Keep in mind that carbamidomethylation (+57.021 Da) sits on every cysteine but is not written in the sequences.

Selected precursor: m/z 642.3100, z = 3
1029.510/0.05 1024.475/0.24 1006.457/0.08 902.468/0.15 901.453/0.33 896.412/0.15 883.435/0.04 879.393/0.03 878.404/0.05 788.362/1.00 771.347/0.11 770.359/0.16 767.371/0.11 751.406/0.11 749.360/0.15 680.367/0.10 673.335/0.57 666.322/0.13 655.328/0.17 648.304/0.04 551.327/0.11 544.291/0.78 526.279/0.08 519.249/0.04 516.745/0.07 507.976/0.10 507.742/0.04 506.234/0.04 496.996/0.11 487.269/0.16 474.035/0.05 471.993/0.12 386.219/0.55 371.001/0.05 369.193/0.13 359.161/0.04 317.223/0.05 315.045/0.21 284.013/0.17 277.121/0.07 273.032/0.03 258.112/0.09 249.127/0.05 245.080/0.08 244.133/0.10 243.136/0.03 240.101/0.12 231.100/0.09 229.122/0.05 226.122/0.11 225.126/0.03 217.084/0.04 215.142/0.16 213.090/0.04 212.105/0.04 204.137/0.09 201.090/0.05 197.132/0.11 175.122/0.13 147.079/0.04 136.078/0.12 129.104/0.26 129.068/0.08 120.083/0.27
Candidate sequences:
#1 SRTSSFTEQLDEGTPNR, 0.99
Modified residues: none | Elemental formula: C78H125N25O32 | Monoisotopic mass: 1923.8922 Da | Precursor error: +8.3 ppm | Backbone bonds with an ion: 11 of 16 | Source protein: Golgin subfamily A member 4 (GOLGA4, Q13439) | Location: 37-53 | Organism: Homo sapiens | Neutral mass: 1923.908 Da | Order not shown by the fragments: S1-S5, P15-N16
Labelled peaks: 120.083 imm F, 175.122 y1, 212.105 internal PN, 213.090 internal TE-H2O, 217.084 internal DE-CO, 229.122 internal LD, 231.100 internal TE, 240.101 internal EQ-H2O, 244.133 y4^2, 245.080 internal DE, 249.127 internal FT, 258.112 internal EQ, 359.161 internal TEQ, 369.193 y3-NH3, 386.219 y3, 487.269 y4, 506.234 internal FTEQ, 519.249 b5, 526.279 y5-H2O, 544.291 y5, 648.304 b6-H2O, 655.328 y6-H2O, 666.322 b6, 673.335 y6, 749.360 b7-H2O, 767.371 b7, 770.359 b14^2, 771.347 y7-NH3, 788.362 y7, 878.404 b8-H2O, 879.393 b8-NH3, 883.435 y8-H2O, 896.412 b8, 901.453 y8, 1006.457 b9-H2O, 1024.475 b9, 1029.510 y9

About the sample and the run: Organism of origin: Homo sapiens. Protease for the digest: trypsin. The fragments were produced by HCD.